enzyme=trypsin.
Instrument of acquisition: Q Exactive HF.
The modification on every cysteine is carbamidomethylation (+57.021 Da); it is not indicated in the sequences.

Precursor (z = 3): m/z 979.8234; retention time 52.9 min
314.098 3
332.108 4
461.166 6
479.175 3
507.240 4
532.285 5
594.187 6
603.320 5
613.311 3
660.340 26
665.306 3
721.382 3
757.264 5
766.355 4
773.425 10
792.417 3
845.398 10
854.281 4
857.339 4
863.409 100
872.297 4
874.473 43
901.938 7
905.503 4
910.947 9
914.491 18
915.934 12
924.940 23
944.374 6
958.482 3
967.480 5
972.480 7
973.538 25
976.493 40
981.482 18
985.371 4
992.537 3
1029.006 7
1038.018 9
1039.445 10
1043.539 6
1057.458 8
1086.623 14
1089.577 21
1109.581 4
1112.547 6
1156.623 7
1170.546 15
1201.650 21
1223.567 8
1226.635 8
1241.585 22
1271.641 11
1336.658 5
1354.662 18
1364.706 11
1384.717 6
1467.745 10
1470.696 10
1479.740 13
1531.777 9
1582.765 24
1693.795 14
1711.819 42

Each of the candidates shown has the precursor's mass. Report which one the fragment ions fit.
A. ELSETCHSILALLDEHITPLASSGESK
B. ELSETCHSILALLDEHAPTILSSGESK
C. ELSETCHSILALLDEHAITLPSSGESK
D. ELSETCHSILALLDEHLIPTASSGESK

It's D: ELSETCHSILALLDEHLIPTASSGESK. The matched b and y ions number 18 for A, 15 for B, 15 for C and 21 for D.

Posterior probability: 0.99
Peaks accounted for: 507.24 y5, 665.31 y7, 766.36 y8, 845.40 y9-H2O, 857.34 b7, 863.41 y9, 915.93 b16-H2O 2+, 924.94 b16 2+, 944.37 b8, 958.48 y10-H2O, 972.48 b17-H2O 2+, 976.49 y10, 981.48 b17 2+, 1029.01 b18-H2O 2+, 1038.02 b18 2+, 1039.45 b9-H2O, 1057.46 b9, 1089.58 y11, 1109.58 y21 2+, 1170.55 b10, 1223.57 b11-H2O, 1226.64 y12, 1241.59 b11, 1336.66 b12-H2O, 1354.66 b12, 1467.75 b13, 1470.70 y14, 1582.77 b14, 1693.80 b15-H2O, 1711.82 b15